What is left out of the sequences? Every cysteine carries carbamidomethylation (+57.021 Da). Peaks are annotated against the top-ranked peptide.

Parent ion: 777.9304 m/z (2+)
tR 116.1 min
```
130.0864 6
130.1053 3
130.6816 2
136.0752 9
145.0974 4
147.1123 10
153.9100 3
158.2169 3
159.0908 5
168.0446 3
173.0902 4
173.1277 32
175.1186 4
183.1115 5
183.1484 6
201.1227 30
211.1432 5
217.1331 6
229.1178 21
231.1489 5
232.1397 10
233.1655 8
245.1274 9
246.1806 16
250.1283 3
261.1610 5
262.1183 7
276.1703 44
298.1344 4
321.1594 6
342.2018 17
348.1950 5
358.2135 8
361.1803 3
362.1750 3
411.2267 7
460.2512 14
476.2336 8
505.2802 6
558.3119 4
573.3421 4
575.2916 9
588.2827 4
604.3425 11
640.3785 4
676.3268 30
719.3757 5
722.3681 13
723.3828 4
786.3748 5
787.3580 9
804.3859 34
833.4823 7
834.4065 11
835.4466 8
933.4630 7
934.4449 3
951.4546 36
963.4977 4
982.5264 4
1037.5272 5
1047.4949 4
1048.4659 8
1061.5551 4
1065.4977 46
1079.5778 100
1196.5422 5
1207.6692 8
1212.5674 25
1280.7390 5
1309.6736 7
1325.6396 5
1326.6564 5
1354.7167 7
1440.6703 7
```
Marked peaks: 147.1123 is y1 +K, 246.1806 is y2 +V, 476.2336 is y4 +DD, 722.3681 is y6 +FV, 835.4466 is y7 +I, 982.5264 is y8 +F, 1079.5778 is y9 +P, 1207.6692 is y10 +K, 604.3425 is y10²⁺, 1354.7167 is y11 +F, 201.1227 is b2 +SI, 348.1950 is b3 +F, 573.3421 is b5 +KP, 833.4823 is b7 +FI, 1309.6736 is b11, 130.0864 is y1-NH3, 1061.5551 is y9-H2O, 183.1115 is b2-H2O, 173.1277 is a2, 358.2135 is int(PFI), 505.2802 is int(PFIF), 719.3757 is int(PFIFVD)
Candidate sequences: {"SIFKPFIFVDDVK": "99%"}
Modified residues: none
Chemical formula: C77H115N15O19
Calculated mass: 1553.8494 Da
Share of listed intensity explained: 38%
Protein: Secernin-1 (SCRN1, Q12765)
Protein's organism: Homo sapiens
Neutral mass: 1553.846 Da
Order not shown by the fragments: S1-I2, F8-V9
Probably mixed in: IDLFNFQTDVEGR/2 at m/z 777.38, with 175.1186 is y1, 229.1178 is b2, 232.1397 is y2, 342.2018 is b3, 361.1803 is y3, 460.2512 is y4, 676.3268 is y6, 804.3859 is y7, 951.4546 is y8, 1065.4977 is y9, 1212.5674 is y10, 1325.6396 is y11, 1440.6703 is y12

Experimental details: The sample comes from Homo sapiens. Sample conditions: material: retinal pigment epithelium, organelle-enriched fraction; clinical group: no AMD (Minnesota Grading System stage 1). Proteins were subjected to digestion with trypsin. Instrument of acquisition: Orbitrap Fusion Lumos.